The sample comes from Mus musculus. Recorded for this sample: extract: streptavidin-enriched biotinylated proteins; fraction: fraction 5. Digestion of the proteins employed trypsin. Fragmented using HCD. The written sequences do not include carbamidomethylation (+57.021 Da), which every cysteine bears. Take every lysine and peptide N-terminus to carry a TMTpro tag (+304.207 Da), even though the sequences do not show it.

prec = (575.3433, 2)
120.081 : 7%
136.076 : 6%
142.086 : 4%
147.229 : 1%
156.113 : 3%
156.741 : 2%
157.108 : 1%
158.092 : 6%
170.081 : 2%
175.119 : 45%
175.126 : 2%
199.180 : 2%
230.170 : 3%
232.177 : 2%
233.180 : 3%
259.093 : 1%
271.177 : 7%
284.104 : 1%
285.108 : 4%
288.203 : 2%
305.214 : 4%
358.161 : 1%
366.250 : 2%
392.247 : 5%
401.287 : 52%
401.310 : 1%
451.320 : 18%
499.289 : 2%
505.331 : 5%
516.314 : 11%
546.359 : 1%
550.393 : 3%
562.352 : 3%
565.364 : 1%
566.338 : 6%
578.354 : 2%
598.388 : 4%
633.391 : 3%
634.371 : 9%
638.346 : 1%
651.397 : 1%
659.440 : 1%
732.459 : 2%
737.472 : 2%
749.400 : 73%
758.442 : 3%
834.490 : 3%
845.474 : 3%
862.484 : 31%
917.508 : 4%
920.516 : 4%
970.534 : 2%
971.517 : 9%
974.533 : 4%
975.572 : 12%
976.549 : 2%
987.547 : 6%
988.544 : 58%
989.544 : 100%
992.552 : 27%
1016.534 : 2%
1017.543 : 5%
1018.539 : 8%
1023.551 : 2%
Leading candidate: SLEDLLR
Estimated confidence: fairly high, 90%
Lower-ranked matches: n/a
PTMs: only the fixed ones; Calculated monoisotopic mass: 1148.6726 Da; Precursor error: -0.5 ppm; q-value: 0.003
Peak assignments:
175.12	y1
288.20	y2
401.29	y3
516.31	y4
758.44	y6
392.25	b1
505.33	b2
634.37	b3
749.40	b4
862.48	b5
975.57	b6
157.11	y1-H2O
158.09	y1-NH3
271.18	y2-NH3
499.29	y4-NH3
834.49	a5
566.34	precursor-H2O^2
358.16	internal LED
305.21	cleaved tag